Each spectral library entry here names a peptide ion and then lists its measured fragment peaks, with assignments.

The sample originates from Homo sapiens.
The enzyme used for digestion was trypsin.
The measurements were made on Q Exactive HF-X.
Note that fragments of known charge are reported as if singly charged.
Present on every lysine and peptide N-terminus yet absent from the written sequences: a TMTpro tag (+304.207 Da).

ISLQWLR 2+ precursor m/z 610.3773
-----
110.072 : 8
112.087 : 2 (immonium R-NH3)
116.071 : 3
120.081 : 4
136.076 : 2
156.113 : 3
158.093 : 5 (y1-NH3)
159.092 : 18 (immonium W)
173.129 : 2
175.119 : 32 (y1)
187.108 : 7
201.124 : 3
227.067 : 2
230.171 : 4
242.150 : 2
245.077 : 7
271.175 : 9 (y2-NH3)
287.150 : 2
288.203 : 4 (y2)
300.171 : 3
305.214 : 6 (cleaved tag)
315.145 : 2
323.225 : 7
329.182 : 4 (int SLQ)
390.304 : 4 (a1)
418.299 : 9 (b1)
428.231 : 3 (int LQW)
433.274 : 19
457.256 : 6 (y3-NH3)
474.283 : 4 (y3)
487.321 : 2 (b2-H2O)
505.331 : 9 (b2)
515.262 : 3 (int SLQW)
546.359 : 13
585.314 : 2 (y4-NH3)
602.340 : 2 (y4)
618.416 : 8 (b3)
635.441 : 2
675.401 : 5
676.405 : 7
715.425 : 3 (y5)
746.475 : 21 (b4)
790.428 : 10
791.431 : 17
802.458 : 8 (y6)
891.473 : 2
892.479 : 6
915.539 : 3
919.471 : 11
920.473 : 28
932.557 : 4 (b5)
972.563 : 2
987.577 : 2
990.586 : 4
1032.549 : 3
1042.590 : 15
1045.594 : 3
1047.605 : 10
1059.614 : 100
1062.623 : 24
1064.630 : 84
1088.613 : 11
1093.628 : 3
1219.749 : 43 (parent)
-----
Assignment confidence: 99%

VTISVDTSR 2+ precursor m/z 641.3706
-----
110.072 : 11
112.087 : 3 (immonium R-NH3)
158.093 : 14 (y1-NH3)
175.119 : 38 (y1)
187.144 : 4
189.087 : 4
201.124 : 4
209.537 : 4
209.545 : 5
230.171 : 31
232.177 : 6
233.180 : 14
242.114 : 5
245.125 : 8 (y2-NH3)
262.151 : 7 (y2)
284.161 : 5
305.214 : 32 (cleaved tag)
319.173 : 7
323.225 : 5
345.189 : 6 (y3-H2O)
346.172 : 4 (y3-NH3)
363.199 : 82 (y3)
376.288 : 27 (a1)
388.288 : 6
404.283 : 43 (b1)
451.321 : 39
461.199 : 5 (y4-NH3)
478.226 : 5 (y4)
505.331 : 16 (b2)
519.311 : 56
522.358 : 29
577.296 : 3 (y5)
618.415 : 7 (b3)
632.394 : 27
649.423 : 5
650.418 : 11
664.327 : 6 (y6)
687.438 : 5 (b4-H2O)
705.449 : 11 (b4)
717.391 : 5
732.460 : 10
760.454 : 34
763.501 : 18
777.412 : 4 (y7)
803.502 : 4
831.491 : 15
849.502 : 4
878.459 : 15 (y8)
878.528 : 16
919.544 : 10 (b6)
977.598 : 6
1049.560 : 4
1052.642 : 3
1077.569 : 7
1081.587 : 9
1103.574 : 20
1108.589 : 14
1120.670 : 31
1121.594 : 100
1125.607 : 78
1127.687 : 53
1150.595 : 5
1281.733 : 40 (parent)
1281.807 : 32
-----
Assignment confidence: 99%

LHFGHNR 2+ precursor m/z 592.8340
-----
110.072 : 30 (immonium H)
112.087 : 5 (immonium R-NH3)
139.511 : 5
139.746 : 4
143.760 : 4
156.077 : 8
172.149 : 4
175.119 : 20 (y1)
209.619 : 5
209.625 : 30
209.633 : 15
244.165 : 5
245.516 : 4
248.939 : 4
264.743 : 5
271.197 : 4
272.135 : 6 (y2-NH3)
273.296 : 5
289.162 : 5 (y2)
300.438 : 6
300.449 : 10
342.157 : 8 (int HFG)
355.070 : 6
390.305 : 6 (a1)
418.298 : 7 (b1)
427.247 : 5
430.460 : 5
433.709 : 4
434.761 : 8
449.305 : 6
466.215 : 7 (y4-NH3)
483.242 : 8 (y4)
552.783 : 5
555.360 : 5 (b2)
575.337 : 10
584.323 : 5 (parent-NH3^2)
630.314 : 6 (y5)
759.445 : 6 (b4)
767.372 : 9 (y6)
1000.985 : 5
1006.492 : 5
1010.511 : 6
1012.519 : 6
1023.524 : 98
1028.540 : 100
-----
Assignment confidence: 98%

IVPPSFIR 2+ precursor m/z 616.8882
-----
110.072 : 5
112.087 : 2 (immonium R-NH3)
115.087 : 1
116.071 : 2
120.081 : 13 (immonium F)
136.076 : 2
156.113 : 2
157.109 : 1 (y1-H2O)
158.093 : 3 (y1-NH3)
175.119 : 24 (y1)
185.092 : 1
195.113 : 1
197.129 : 1
211.660 : 1
230.171 : 5
233.165 : 2
233.180 : 1
255.146 : 1
264.134 : 2 (int PPS-H2O)
271.177 : 3 (y2-NH3)
282.145 : 4 (int PPS)
288.203 : 3 (y2)
305.214 : 7 (cleaved tag)
307.714 : 1
323.225 : 3
332.161 : 3 (int PSF)
390.304 : 8 (a1)
401.219 : 3
411.203 : 2
418.245 : 1 (y3-NH3)
418.299 : 20 (b1)
429.214 : 7 (int PPSF)
435.272 : 2 (y3)
445.243 : 1 (int PSFI)
451.321 : 3
489.373 : 1 (a2)
514.303 : 4
517.368 : 25 (b2)
542.298 : 7 (int PPSFI)
559.325 : 4
560.306 : 3
602.331 : 3 (y5-NH3)
619.356 : 2 (y5)
656.377 : 13
682.355 : 2
698.400 : 2 (y6-H2O)
699.383 : 26 (y6-NH3)
716.410 : 24 (y6)
780.495 : 3 (b5-H2O)
798.452 : 2 (y7-NH3)
798.506 : 3 (b5)
815.478 : 10 (y7)
928.562 : 3
945.577 : 2 (b6)
985.583 : 1
1000.599 : 2
1003.606 : 4
1054.610 : 6
1059.625 : 14
1071.632 : 45
1077.651 : 100
1100.632 : 1
1104.643 : 6
1232.770 : 26 (parent)
-----
Assignment confidence: 99%

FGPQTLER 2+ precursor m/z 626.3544
-----
110.072 : 9
112.087 : 4 (immonium R-NH3)
115.087 : 4
116.071 : 4
120.081 : 2 (immonium F)
136.076 : 2
155.082 : 3
158.093 : 5 (y1-NH3)
172.108 : 2
175.119 : 34 (y1)
187.144 : 2
201.088 : 3
215.139 : 3
226.119 : 9
230.170 : 7
233.180 : 2
245.077 : 2
269.125 : 3
283.140 : 5 (int GPQ)
287.135 : 3 (y2-NH3)
304.162 : 2 (y2)
305.214 : 8 (cleaved tag)
309.156 : 4 (int PQT-H2O)
312.196 : 3
316.114 : 3
323.225 : 6
327.167 : 4 (int PQT)
366.177 : 4
384.187 : 3 (int GPQT)
404.283 : 2
409.231 : 2
417.246 : 2 (y3)
418.300 : 2
424.289 : 4 (a1)
451.321 : 5
452.284 : 8 (b1)
479.261 : 3
508.343 : 2
509.305 : 14 (b2)
518.293 : 3 (y4)
726.378 : 3 (y6-NH3)
734.417 : 7 (b4)
743.405 : 4 (y6)
783.400 : 4 (y7-NH3)
800.427 : 9 (y7)
817.453 : 4 (b5-H2O)
835.465 : 5 (b5)
947.497 : 4
1019.529 : 3
1022.542 : 4
1030.528 : 2
1035.542 : 2
1046.540 : 2
1051.552 : 6
1061.537 : 2
1073.541 : 12
1078.557 : 23
1090.566 : 64
1092.669 : 2
1096.583 : 100
1096.681 : 2
1120.566 : 6
1123.573 : 4
1251.704 : 26 (parent)
-----
Assignment confidence: 99%